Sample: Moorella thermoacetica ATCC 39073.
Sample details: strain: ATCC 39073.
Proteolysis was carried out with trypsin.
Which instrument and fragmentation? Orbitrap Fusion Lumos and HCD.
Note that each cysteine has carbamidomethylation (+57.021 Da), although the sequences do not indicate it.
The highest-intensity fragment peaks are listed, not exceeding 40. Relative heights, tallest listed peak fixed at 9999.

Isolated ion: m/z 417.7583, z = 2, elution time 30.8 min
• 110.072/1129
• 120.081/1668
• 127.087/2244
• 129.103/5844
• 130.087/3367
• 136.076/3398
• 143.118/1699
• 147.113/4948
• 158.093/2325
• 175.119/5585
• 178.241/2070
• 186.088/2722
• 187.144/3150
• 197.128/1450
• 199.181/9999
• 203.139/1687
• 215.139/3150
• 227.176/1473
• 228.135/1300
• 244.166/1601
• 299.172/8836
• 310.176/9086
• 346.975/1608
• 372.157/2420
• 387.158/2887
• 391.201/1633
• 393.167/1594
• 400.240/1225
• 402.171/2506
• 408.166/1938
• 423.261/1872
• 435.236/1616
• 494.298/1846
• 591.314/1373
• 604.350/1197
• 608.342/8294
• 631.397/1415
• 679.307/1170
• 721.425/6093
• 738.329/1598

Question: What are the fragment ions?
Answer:
mz,ion
147.113,y1
310.176,y2
423.261,y3
494.298,y4
608.342,y5
721.425,y6
227.176,b2
129.103,y1-H2O
130.087,y1-NH3
591.314,y5-NH3
199.181,a2
158.093,NA-CO internal
186.088,NA internal
228.135,IN internal
299.172,INA internal
136.076,Imm-Y

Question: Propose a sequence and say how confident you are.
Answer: IINAIYK [99%]